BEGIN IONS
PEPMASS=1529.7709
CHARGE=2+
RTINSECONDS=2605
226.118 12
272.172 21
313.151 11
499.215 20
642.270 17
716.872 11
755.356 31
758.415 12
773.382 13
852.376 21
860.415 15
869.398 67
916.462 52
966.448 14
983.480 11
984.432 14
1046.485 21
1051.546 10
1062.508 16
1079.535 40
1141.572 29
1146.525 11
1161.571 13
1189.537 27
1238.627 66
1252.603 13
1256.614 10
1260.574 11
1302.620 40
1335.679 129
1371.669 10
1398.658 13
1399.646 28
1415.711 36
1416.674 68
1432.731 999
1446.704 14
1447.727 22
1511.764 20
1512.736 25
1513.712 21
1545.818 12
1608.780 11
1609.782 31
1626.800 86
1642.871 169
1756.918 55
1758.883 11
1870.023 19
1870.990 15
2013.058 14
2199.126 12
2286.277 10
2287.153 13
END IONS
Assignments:
y2: 272.172
y7: 916.462
y9: 1141.572
y10: 1238.627
y11: 1335.679
y12: 1432.731
y13: 1545.818
y14: 1642.871
y15: 1756.918
y17: 2013.058
y19: 2199.126
b7: 773.382
b8: 860.415
b10: 1046.485
b11: 1189.537
b12: 1302.620
b13: 1416.674
b14: 1513.712
b15: 1626.800
y12-NH3: 1415.711
b13-H2O: 1398.658
b13-NH3: 1399.646
b15-H2O: 1608.780
b15-NH3: 1609.782
int PQ: 226.118
int PQS: 313.151
int PQSGE: 499.215
int PQSGEE(me): 642.270
Candidates:
* GVYLDPQSGEE(me)LNPIPPPPQPYQQQPR, probability 0.90
Chemical formula: C138H208N36O43; Theoretical neutral mass: 3057.5196 Da; Measured neutral mass: 3057.527 Da; Residues the ladder does not order: G1-Q7, G9-E10, P19-Q20, P21-Q25, P26-R27

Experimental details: Cleavage enzyme: trypsin. Fragmentation by HCD; spectra measured on Orbitrap Fusion.